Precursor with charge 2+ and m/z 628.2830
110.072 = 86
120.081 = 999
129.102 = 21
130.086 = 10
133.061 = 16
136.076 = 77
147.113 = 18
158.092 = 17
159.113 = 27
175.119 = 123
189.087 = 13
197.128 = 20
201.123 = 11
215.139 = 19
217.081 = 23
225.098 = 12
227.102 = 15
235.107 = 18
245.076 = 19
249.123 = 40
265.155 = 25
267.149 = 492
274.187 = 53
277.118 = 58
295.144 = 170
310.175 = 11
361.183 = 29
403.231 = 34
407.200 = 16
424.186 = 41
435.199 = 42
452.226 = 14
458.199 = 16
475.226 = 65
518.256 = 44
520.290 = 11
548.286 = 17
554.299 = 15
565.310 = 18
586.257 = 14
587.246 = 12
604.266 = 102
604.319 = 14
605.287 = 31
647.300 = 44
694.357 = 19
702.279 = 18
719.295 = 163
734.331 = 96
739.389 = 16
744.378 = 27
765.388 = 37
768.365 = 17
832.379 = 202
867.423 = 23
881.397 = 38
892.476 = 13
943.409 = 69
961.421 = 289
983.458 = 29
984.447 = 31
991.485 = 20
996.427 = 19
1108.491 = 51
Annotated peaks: 175.12 y1 +R, 361.18 y3 +GE, 475.23 y4 +N, 604.27 y5 +E, 719.30 y6 +D, 832.38 y7 +L, 961.42 y8 +E, 1108.49 y9 +F, 295.14 b2 +FF, 424.19 b3 +E, 158.09 y1-NH3, 458.20 y4-NH3, 586.26 y5-H2O, 587.25 y5-NH3, 943.41 y8-H2O, 267.15 a2, 217.08 int. DE-CO, 245.08 int. DE, 249.12 int. FE-CO, 277.12 int. FE, 120.08 imm(F)
Top hit: FFELDENGER
Probability: 0.99
Runners-up: none close
Mods: none; Elemental formula: C55H78N14O20; Mass error: -0.2 ppm; Explained intensity: 72%; Cleavages seen: 8 of 9; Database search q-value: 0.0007

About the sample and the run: The study covers Spodoptera frugiperda and Trichoplusia ni. Sample conditions: strain: Sf21; material: cells; extract: tryptic peptides, high pH reversed-phase prefractionated; method: MaxQuant Andromeda peak list, HCD FTMS. The digesting enzyme was trypsin. Multiply charged fragments may be listed at their singly charged m/z, since the data were charge-deconvoluted.